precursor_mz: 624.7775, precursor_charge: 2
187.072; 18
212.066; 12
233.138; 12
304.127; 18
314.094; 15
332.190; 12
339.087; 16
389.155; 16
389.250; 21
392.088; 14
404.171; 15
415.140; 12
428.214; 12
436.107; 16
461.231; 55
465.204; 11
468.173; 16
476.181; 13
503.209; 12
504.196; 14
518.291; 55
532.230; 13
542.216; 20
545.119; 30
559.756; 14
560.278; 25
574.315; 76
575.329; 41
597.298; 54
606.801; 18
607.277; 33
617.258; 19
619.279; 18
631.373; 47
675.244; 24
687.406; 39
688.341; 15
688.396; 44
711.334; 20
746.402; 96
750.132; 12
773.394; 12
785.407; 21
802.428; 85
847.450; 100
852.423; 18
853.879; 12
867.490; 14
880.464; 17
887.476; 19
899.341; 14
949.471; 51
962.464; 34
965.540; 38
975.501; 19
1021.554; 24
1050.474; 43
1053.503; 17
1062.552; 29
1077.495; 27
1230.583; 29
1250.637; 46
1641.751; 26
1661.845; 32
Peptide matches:
1) GNDC[+57.0215]DLLEGQK	99%
Chemical formula: C49H81N15O21S
Precursor mass error: -3.8 ppm
Share of listed intensity explained: 23%
Protein match: Protein odr-4 homolog (Odr4, Q4PJX1)
Protein positions: 228-238
Precursor neutral mass: 1247.540 Da
Stretches of unproven order: G1-N2, G9-K11
Fragment ions: 802.428 [y7], 574.315 [y5], 461.231 [y4], 687.406 [y6], 962.464 [y8], 1077.495 [y9], 675.244 [b6], 785.407 [y7-NH3], 899.341 [b8-H2O], 428.214 [internal LEGQ], 332.190 [y3]

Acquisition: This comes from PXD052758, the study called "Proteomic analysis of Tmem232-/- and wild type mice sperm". The sample derives from Mus musculus. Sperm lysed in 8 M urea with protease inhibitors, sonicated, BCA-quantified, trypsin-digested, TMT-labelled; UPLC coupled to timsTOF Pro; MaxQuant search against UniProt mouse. Experimental condition: material: sperm from caudal epididymis; time: 8 weeks old; multiplexed genotypes: Tmem232 knockout and wild type. The peptides come from proteins digested with trypsin. Instrument for these spectra: timsTOF Pro. The software merged each recognised isotope cluster into one peak at charge 1.